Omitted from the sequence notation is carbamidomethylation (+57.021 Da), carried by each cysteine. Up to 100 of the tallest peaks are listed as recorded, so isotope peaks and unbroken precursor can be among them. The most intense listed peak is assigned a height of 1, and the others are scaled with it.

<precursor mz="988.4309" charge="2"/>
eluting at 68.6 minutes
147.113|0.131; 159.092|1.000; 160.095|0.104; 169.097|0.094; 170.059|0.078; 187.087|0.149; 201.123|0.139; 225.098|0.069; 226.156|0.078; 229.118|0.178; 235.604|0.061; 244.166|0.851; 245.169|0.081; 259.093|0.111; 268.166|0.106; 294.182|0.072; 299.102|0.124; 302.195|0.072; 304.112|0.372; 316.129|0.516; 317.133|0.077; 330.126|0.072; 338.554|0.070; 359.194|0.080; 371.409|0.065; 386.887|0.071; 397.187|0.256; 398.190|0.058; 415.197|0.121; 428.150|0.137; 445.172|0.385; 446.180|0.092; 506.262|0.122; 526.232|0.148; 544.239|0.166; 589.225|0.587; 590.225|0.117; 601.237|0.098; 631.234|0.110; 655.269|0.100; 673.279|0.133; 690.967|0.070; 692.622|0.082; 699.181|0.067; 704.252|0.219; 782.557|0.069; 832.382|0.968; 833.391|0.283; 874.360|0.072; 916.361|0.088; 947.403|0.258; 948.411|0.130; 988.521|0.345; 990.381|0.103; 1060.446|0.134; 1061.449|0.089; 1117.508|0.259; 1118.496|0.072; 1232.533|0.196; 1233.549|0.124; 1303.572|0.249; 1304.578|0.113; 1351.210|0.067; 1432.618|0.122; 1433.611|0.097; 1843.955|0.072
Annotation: 147.113 (y1+) | 159.092 (imm. W) | 160.095 (imm. W iso1) | 201.123 (a2+) | 226.156 (y2-H2O+) | 229.118 (b2+) | 244.166 (y2+) | 245.169 (y2+ iso1) | 259.093 (internal EE) | 316.129 (internal WE) | 317.133 (internal WE iso1) | 330.126 (internal EEA) | 359.194 (y3+) | 397.187 (b3-H2O+) | 398.190 (b3-H2O+ iso1) | 415.197 (b3+) | 445.172 (internal WEE) | 506.262 (y4+) | 526.232 (b4-H2O+) | 544.239 (b4+) | 589.225 (internal PNDFD) | 590.225 (internal PNDFD iso1) | 655.269 (b5-H2O+) | 673.279 (b5+) | 832.382 (y7+) | 833.391 (y7+ iso1) | 874.360 (y15++) | 916.361 (b8+) | 947.403 (y8+) | 948.411 (y8+ iso1) | 1117.508 (y10+) | 1232.533 (y11+) | 1303.572 (y12+) | 1304.578 (y12+ iso1) | 1432.618 (y13+) | 1433.611 (y13+ iso1)
Top candidate: EVWEEADGLDPNDFDPK
Confidence: 0.99
PTMs: none | Molecular formula: C87H122N20O33 | Calculated mass: 1974.8483 Da | Bonds covered: 13 of 16 | Organism: Bos taurus | Measured neutral mass: 1974.847 Da

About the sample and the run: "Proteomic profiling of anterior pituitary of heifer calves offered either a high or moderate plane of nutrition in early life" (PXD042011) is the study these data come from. Organism of origin: Bos taurus. Sample details: material: anterior pituitary; treatment: high plane of nutrition; time: 21 weeks of age. Protease used: trypsin. The peptide ions were fragmented by HCD; the mass spectrometer was Q Exactive HF.